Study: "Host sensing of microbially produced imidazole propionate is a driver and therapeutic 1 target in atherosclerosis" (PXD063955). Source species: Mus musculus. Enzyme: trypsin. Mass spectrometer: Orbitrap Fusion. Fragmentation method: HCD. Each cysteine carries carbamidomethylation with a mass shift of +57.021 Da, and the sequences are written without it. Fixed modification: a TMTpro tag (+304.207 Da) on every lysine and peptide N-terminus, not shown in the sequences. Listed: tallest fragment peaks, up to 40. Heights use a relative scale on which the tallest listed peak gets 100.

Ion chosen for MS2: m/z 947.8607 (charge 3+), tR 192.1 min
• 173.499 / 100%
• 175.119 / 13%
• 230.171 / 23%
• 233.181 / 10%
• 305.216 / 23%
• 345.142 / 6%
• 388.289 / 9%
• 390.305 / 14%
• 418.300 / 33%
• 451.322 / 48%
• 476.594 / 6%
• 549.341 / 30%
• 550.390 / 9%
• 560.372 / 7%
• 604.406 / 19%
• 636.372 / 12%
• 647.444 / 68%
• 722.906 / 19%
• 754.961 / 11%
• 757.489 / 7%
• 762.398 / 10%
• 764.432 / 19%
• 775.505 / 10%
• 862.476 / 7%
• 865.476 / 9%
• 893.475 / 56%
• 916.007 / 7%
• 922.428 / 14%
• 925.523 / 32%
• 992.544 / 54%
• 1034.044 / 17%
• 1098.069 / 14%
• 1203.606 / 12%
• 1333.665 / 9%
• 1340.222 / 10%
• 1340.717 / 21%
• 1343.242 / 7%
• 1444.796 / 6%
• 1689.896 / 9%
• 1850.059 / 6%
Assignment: LMSQEVPEDWDKQPVK - 0.99
Mods: only the fixed ones
Mass error: +1.4 ppm
Bond coverage: 12 of 15
Protein: Protein disulfide-isomerase (P4hb, P09103)
Protein positions: 357-372
Protein's organism: Mus musculus
Measured neutral mass: 2840.560 Da
Cleavage: one end was not made by the enzyme
Residues the ladder does not order: P7-D9, W10-D11
Interpreted peaks:
• 173.499 / 100% [n/a]
• 175.119 / 13% [n/a]
• 230.171 / 23% [n/a]
• 233.181 / 10% [n/a]
• 305.216 / 23% [tag ion]
• 345.142 / 6% [int SQE]
• 388.289 / 9% [n/a]
• 390.305 / 14% [a1]
• 418.300 / 33% [b1]
• 451.322 / 48% [y1]
• 476.594 / 6% [n/a]
• 549.341 / 30% [b2]
• 550.390 / 9% [y2]
• 560.372 / 7% [n/a]
• 604.406 / 19% [y5++]
• 636.372 / 12% [b3]
• 647.444 / 68% [y3]
• 722.906 / 19% [n/a]
• 754.961 / 11% [y7++]
• 757.489 / 7% [y4-H2O]
• 762.398 / 10% [n/a]
• 764.432 / 19% [b4]
• 775.505 / 10% [y4]
• 862.476 / 7% [int WDKQ]
• 865.476 / 9% [a5]
• 893.475 / 56% [b5]
• 916.007 / 7% [n/a]
• 922.428 / 14% [n/a]
• 925.523 / 32% [y10++]
• 992.544 / 54% [b6]
• 1034.044 / 17% [b12++]
• 1098.069 / 14% [b13++]
• 1203.606 / 12% [n/a]
• 1333.665 / 9% [b9]
• 1340.222 / 10% [n/a]
• 1340.717 / 21% [n/a]
• 1343.242 / 7% [n/a]
• 1444.796 / 6% [n/a]
• 1689.896 / 9% [n/a]
• 1850.059 / 6% [n/a]